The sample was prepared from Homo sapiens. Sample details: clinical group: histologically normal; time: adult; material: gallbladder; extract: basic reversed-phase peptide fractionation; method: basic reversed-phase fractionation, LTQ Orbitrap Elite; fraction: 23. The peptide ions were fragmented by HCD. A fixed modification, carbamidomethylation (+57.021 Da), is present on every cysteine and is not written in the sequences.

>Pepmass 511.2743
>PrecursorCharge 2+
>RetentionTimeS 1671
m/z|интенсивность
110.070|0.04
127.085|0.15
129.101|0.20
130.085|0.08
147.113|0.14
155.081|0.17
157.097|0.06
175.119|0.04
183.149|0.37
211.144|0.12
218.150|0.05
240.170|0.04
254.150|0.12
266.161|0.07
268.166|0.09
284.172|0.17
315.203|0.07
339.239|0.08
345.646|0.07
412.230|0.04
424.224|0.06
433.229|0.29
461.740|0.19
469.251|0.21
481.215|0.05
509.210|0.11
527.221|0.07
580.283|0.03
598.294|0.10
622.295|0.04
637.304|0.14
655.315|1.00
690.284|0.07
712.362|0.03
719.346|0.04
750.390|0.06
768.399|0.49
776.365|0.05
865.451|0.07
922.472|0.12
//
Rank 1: VGPLGEGGAHK 99%
PTMs: none | Theoretical neutral mass: 1020.5352 Da | Precursor error: -1.2 ppm | Explained intensity: 85% | Observed mass: 1020.534 Da | Order not shown by the fragments: G8-A9
Identified fragments: 110.070 immonium H; 127.085 int. GP-CO; 129.101 a2+; 130.085 y1-NH3+; 147.113 y1+; 155.081 int. GP; 157.097 b2+; 183.149 int. PL-CO; 211.144 int. PL; 254.150 b3+; 266.161 y2-H2O+; 268.166 int. GPL; 284.172 y2+; 412.230 y4+; 424.224 y9-H2O++; 433.229 y9++; 461.740 y10++; 469.251 y5+; 580.283 y6-H2O+; 598.294 y6+; 637.304 y7-H2O+; 655.315 y7+; 750.390 y8-H2O+; 768.399 y8+; 865.451 y9+; 922.472 y10+